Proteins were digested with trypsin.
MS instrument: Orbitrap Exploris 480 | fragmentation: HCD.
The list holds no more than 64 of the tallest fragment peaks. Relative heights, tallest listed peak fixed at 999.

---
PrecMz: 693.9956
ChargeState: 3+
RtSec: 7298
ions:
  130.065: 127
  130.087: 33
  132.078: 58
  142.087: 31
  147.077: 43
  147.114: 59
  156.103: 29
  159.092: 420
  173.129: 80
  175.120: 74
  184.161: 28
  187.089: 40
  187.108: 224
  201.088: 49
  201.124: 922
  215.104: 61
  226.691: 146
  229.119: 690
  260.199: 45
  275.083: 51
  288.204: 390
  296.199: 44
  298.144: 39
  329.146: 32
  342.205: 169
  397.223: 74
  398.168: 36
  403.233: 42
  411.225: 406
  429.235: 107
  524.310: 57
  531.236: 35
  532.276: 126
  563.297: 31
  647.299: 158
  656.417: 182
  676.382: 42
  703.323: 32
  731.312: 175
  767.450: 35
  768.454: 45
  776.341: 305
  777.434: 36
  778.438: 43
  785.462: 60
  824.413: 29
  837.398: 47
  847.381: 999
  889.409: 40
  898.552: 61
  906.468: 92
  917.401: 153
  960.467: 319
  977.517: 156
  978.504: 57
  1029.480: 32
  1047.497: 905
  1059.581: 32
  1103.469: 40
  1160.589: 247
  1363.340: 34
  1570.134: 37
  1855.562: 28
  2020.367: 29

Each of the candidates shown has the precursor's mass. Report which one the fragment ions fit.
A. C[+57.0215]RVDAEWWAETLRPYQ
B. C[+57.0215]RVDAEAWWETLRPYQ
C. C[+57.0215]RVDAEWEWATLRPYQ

A, which is C[+57.0215]RVDAEWWAETLRPYQ. b and y ions with a match: 12 for A, 9 for B and 9 for C.

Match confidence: 99%
Fragment matches: imm W (159.09) | y15++ (960.47) | b6+ (731.31) | y8+ (977.52) | b7+ (917.40) | y7+ (906.47) | b13++ (837.40) | y1+ (147.08) | y5+ (676.38) | b8+ (1103.47) | a7+ (889.41) | y6+ (777.43) | b4+ (531.24) | a6+ (703.32) | y4+ (563.30)